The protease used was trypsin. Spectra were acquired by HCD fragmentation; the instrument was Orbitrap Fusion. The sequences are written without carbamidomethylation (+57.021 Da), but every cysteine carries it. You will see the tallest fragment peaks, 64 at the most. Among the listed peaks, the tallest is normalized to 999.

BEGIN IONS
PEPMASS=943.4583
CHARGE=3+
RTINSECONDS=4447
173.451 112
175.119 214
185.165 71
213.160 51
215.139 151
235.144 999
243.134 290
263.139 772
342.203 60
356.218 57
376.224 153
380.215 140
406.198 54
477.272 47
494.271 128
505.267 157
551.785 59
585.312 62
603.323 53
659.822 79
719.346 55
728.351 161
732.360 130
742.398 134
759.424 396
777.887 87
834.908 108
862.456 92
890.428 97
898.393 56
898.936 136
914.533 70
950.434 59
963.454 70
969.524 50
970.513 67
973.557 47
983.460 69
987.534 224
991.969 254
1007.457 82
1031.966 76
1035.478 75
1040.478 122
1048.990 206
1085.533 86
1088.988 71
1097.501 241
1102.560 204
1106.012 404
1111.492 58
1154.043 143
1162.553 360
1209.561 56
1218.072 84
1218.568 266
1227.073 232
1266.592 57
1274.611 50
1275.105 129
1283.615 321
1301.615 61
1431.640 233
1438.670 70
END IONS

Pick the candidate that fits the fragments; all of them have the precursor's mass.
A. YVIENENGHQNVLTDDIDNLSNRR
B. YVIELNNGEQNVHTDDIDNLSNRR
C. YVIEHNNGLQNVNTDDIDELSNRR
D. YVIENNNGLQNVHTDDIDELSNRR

B, that is, YVIELNNGEQNVHTDDIDNLSNRR.

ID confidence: 0.99
Annotation:
175.119 y1
759.424 y6
380.215 y6^2
987.534 y8
494.271 y8^2
1102.560 y9
551.785 y9^2
659.822 y11^2
728.351 y12^2
777.887 y13^2
834.908 y14^2
898.936 y15^2
963.454 y16^2
991.969 y17^2
1048.990 y18^2
1106.012 y19^2
1162.553 y20^2
1227.073 y21^2
1283.615 y22^2
263.139 b2
376.224 b3
505.267 b4
1274.611 b11
1035.478 b18^2
742.398 y6-NH3
969.524 y8-H2O
970.513 y8-NH3
1085.533 y9-NH3
1301.615 y11-NH3
1438.670 y12-NH3
719.346 y12-H2O^2
890.428 y15-NH3^2
983.460 y17-NH3^2
1040.478 y18-NH3^2
1097.501 y19-NH3^2
1154.043 y20-NH3^2
1218.072 y21-H2O^2
1218.568 y21-NH3^2
1275.105 y22-NH3^2
235.144 a2
477.272 a4
185.165 int. VI-CO
213.160 int. VI
215.139 int. IE-CO
243.134 int. IE
342.203 int. VIE
356.218 int. IEL